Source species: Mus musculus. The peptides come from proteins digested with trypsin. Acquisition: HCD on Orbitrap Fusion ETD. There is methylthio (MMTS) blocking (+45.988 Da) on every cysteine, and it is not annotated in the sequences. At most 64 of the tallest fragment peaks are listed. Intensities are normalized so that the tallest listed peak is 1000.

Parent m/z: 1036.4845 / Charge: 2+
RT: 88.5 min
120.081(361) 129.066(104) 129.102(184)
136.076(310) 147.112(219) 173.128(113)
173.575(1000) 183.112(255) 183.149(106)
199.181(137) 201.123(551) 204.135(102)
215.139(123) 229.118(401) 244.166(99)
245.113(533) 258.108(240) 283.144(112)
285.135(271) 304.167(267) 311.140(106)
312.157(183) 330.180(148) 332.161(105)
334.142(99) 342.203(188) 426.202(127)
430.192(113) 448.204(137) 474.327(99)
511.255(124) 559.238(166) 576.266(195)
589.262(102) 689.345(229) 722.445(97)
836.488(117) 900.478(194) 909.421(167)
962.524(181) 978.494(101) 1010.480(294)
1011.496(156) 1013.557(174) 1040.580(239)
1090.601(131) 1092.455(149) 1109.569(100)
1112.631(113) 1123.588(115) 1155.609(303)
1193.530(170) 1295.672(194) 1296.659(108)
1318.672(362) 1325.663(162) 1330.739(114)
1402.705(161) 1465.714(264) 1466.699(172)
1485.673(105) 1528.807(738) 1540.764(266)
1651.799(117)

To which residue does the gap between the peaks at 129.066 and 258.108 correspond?
gap=129.042; residue=glutamate (E); residue mass=129.043

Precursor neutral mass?
The neutral mass is 2070.954 Da, from (m/z − 1.00728) × 2.

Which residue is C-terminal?
K, that is, lysine.

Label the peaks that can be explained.
120.081 -> imm(F), 129.066 -> b2, 129.102 -> y1-H2O, 136.076 -> imm(Y), 147.112 -> y1, 258.108 -> b3, 334.142 -> internal SVM[Oxidation], 474.327 -> y4, 589.262 -> b6-H2O, 722.445 -> y6, 836.488 -> y7, 1040.580 -> y9, 1155.609 -> y10, 1318.672 -> y11, 1465.714 -> y12, 1651.799 -> y14

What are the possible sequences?
1) AGEYSVM[Oxidation]YDGFNTFTILK (confidence 99%)